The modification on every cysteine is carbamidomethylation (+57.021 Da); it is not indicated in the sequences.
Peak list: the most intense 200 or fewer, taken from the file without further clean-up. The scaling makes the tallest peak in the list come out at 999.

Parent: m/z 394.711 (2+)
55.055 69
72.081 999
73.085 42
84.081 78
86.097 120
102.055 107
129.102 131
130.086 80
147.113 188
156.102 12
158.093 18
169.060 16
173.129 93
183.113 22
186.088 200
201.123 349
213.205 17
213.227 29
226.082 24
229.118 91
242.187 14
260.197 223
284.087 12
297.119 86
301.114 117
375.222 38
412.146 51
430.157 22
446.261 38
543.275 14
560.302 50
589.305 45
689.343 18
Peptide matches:
* VENADIK (99%)
Molecular formula: C33H57N9O13
Monoisotopic mass: 787.4076 Da
Cleavages seen: 6 of 6
Source protein: Methanol dehydrogenase (Cytochrome) large subunit apoprotein (SAMN04488557_2193, A0A1I7NHC5)
Precursor neutral mass: 787.407 Da
Residues the ladder does not order: none
Fragment ions: Imm-V (72.08), Imm-V 13C (73.09), Imm-K-NH3 (84.08), Imm-L/I (86.10), Imm-E (102.06), y1-H2O (129.10), y1-NH3 (130.09), y1 (147.11), internal NA-CO (158.09), internal NA (186.09), a2 (201.12), b2 (229.12), y2-H2O (242.19), y2 (260.20), internal NAD (301.11), y3 (375.22), internal ENAD (430.16), y4 (446.26), y5-NH3 (543.28), y5 (560.30), y6 (689.34)

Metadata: organism=Hyphomicrobium sp. MC8b. Recorded for this sample: strain: MC8b; material: cells; medium: mineral minimal medium; time: exponential phase; genome: PRJEB40967. For digestion, trypsin was used. The mass spectrometer used for acquisition was Q Exactive HF.